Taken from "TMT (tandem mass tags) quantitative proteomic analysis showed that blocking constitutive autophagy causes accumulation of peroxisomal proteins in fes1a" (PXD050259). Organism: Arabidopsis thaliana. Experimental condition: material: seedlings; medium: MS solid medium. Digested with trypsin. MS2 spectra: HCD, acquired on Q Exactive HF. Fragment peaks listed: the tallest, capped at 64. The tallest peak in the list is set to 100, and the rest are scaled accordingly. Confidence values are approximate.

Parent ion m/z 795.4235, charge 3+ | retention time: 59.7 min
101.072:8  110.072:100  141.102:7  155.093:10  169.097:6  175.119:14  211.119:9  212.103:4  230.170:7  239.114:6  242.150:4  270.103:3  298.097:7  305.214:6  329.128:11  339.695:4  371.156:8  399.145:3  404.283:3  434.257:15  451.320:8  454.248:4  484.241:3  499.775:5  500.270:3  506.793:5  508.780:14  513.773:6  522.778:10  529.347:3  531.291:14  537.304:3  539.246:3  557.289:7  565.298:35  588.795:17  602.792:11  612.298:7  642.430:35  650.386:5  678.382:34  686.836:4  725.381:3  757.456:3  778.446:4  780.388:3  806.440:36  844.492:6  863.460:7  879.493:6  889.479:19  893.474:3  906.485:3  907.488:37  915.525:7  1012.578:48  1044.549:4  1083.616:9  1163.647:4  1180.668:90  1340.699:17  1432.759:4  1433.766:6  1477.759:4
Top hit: (+304.21)-EMIQTHC(+57.02)PAPASDIQILR - 0.90
Mods: a TMTpro tag on the N-terminus and carbamidomethylation on C7
Formula: C96[13C]7H171N27[15N]2O31S2
Explained intensity: 84%
Backbone bonds with an ion: 15 of 17
Precursor neutral mass: 2383.249 Da
Fragment annotation: 175.119 -> y1, 529.347 -> y4, 642.430 -> y5, 757.456 -> y6, 844.492 -> y7, 915.525 -> y8, 1012.578 -> y9, 506.793 -> y9 2+, 1083.616 -> y10, 1180.668 -> y11, 1340.699 -> y12, 1477.759 -> y13, 434.257 -> b1, 565.298 -> b2, 678.382 -> b3, 806.440 -> b4, 907.488 -> b5, 1044.549 -> b6, 522.778 -> b6 2+, 602.792 -> b7 2+, 686.836 -> b9 2+, 1163.647 -> y11-NH3, 889.479 -> b5-H2O, 513.773 -> b6-H2O 2+, 537.304 -> a2, 650.386 -> a3, 778.446 -> a4, 879.493 -> a5, 141.102 -> int PA-CO, 169.097 -> int PA, 211.119 -> int TH-CO, 239.114 -> int TH, 242.150 -> int IQ, 270.103 -> int HC(+57.02)-CO, 298.097 -> int HC(+57.02), 329.128 -> int C(+57.02)PA, 371.156 -> int PASD, 399.145 -> int THC(+57.02), 484.241 -> int PASDI, 539.246 -> int PAPASD, 612.298 -> int PASDIQ, 101.072 -> immonium Q, 110.072 -> immonium H, 305.214 -> tag ion